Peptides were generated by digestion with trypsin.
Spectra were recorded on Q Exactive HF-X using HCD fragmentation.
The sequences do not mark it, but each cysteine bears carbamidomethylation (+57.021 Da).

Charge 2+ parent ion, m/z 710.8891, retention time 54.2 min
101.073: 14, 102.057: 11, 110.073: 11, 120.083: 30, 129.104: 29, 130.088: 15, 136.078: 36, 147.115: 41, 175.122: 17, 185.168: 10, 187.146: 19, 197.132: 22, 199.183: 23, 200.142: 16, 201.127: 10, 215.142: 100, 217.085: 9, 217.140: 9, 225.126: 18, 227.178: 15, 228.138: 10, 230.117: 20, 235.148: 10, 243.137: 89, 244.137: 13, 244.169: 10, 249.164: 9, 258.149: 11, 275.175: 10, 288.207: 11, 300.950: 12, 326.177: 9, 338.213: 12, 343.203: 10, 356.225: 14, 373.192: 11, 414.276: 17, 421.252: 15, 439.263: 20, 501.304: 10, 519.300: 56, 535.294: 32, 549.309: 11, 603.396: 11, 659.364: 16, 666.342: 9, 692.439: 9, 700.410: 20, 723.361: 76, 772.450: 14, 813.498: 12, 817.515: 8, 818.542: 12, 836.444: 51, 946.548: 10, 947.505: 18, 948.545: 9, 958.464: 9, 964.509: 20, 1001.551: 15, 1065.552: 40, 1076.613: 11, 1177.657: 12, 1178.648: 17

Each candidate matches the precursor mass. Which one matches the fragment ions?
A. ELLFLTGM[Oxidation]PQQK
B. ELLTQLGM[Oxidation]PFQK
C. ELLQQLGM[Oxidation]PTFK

B, sequence ELLTQLGM[Oxidation]PFQK. How many b and y ions match? 5 for A, 9 for B and 4 for C.

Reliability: near certain
Interpreted peaks: imm. Q = 101.073; a(1) = 102.057; imm. F = 120.083; y(1)-H2O = 129.104; y(1)-NH3 = 130.088; y(1) = 147.115; int LL-CO = 199.183; a(2) = 215.142; b(2)-H2O = 225.126; int LL = 227.178; int TQ = 230.117; b(2) = 243.137; y(2)-NH3 = 258.149; y(2) = 275.175; b(3)-H2O = 338.213; int LTQ = 343.203; b(3) = 356.225; int PFQ = 373.192; b(4)-H2O = 439.263; y(4) = 519.300; y(6)-CH4SO = 659.364; y(5) = 666.342; y(6) = 723.361; y(7)-CH4SO = 772.450; y(7) = 836.444; y(8) = 964.509; y(9)-CH4SO = 1001.551; y(9) = 1065.552; y(10) = 1178.648